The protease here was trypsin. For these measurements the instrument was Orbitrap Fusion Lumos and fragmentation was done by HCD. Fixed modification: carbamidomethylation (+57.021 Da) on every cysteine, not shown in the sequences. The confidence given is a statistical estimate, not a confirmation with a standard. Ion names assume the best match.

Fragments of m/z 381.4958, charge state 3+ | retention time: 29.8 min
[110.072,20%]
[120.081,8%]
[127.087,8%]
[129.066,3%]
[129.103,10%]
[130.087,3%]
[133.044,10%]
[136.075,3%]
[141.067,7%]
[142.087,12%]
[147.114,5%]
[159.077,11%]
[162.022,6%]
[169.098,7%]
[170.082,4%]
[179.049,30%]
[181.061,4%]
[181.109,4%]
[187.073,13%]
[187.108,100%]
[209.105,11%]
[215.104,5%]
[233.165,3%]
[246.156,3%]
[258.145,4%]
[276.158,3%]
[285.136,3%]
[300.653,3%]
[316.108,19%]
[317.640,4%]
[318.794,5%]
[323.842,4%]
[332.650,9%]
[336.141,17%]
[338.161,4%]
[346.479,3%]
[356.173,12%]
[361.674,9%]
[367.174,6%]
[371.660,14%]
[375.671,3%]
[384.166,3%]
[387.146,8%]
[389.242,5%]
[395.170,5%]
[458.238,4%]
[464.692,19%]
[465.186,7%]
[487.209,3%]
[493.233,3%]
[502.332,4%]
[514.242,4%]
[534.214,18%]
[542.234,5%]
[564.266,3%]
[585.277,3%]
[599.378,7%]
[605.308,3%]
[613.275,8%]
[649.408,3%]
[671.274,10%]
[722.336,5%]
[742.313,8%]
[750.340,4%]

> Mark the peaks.
179.049	y(1)
316.108	y(2)
387.146	y(3)
534.214	y(4)
671.274	y(5)
336.141	y(5)++
742.313	y(6)
371.660	y(6)++
464.692	y(8)++
215.104	b(2)
187.108	a(2)
159.077	int(GE-CO)
181.109	int(AH-CO)
187.073	int(GE)
209.105	int(AH)
285.136	int(HF)
356.173	int(AHF)
395.170	int(GEAH)
493.233	int(HFAH)
110.072	immonium H
120.081	immonium F
133.044	immonium C(cam)

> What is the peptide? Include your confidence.
1. DVGEAHFAHC 99%

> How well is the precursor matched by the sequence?
Compared with the calculated m/z (381.4943), the error amounts to +3.9 ppm.